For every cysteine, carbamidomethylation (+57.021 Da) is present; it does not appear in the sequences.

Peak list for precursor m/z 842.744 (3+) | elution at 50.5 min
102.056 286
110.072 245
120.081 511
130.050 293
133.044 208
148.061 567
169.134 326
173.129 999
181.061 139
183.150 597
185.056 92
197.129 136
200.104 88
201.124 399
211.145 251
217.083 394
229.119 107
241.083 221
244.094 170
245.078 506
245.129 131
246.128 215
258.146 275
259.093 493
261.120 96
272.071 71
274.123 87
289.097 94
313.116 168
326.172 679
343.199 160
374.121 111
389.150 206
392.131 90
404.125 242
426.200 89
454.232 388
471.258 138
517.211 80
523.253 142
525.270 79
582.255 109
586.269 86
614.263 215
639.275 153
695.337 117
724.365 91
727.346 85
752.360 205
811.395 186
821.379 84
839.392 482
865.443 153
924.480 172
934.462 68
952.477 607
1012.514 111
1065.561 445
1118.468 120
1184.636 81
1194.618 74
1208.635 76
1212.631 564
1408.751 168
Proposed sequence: SLGLTDDHIIFPVPIDQCIDEE - fairly high
Chemical formula: C111H172N26O39S
Cleavages seen: 9 of 21
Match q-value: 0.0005
Source protein: Lipocalin 2 (LCN2, A0A9L0SLH9)
Protein positions: 286-307
Taxon: Equus caballus
Residues whose order the peaks leave open: S1-L2, L4-H8, P12-V13, P14-I19, D20-E21
Matched peaks: 173.13 a2, 326.17 PID internal, 952.48 b9, 183.15 PI-CO internal, 148.06 y1, 1212.63 b11, 120.08 imm(F), 245.08 DE internal, 259.09 y2-H2O, 839.39 b8, 1065.56 b10, 201.12 b2, 217.08 TD internal, 454.23 PIDQ internal, 169.13 PV-CO internal, 130.05 y1-H2O, 102.06 imm(E), 258.15 b3, 211.15 PI internal, 110.07 imm(H), 404.13 DQC internal, 614.26 PIDQC internal, 246.13 CI-CO internal, 133.04 imm(C(cam)), 389.15 CID internal, 811.40 a8, 924.48 a9, 244.09 DQ internal, 1408.75 b13, 197.13 PV internal, 245.13 FP internal, 1118.47 y9, 374.12 y3-H2O, 229.12 ID internal, 289.10 QC internal, 392.13 y3, 274.12 CI internal, 727.35 PIDQCI internal, 821.38 b8-H2O, 1184.64 a11, 517.21 IDQC internal, 1194.62 b11-H2O, 934.46 b9-H2O

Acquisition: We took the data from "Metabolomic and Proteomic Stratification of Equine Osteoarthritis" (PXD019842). Biological source: Equus caballus. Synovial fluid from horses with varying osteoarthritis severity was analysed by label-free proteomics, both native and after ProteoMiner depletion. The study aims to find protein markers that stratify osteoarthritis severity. Sample conditions: material: synovial fluid; extract: native (no depletion). Proteins were proteolysed with trypsin. Measured on Q Exactive.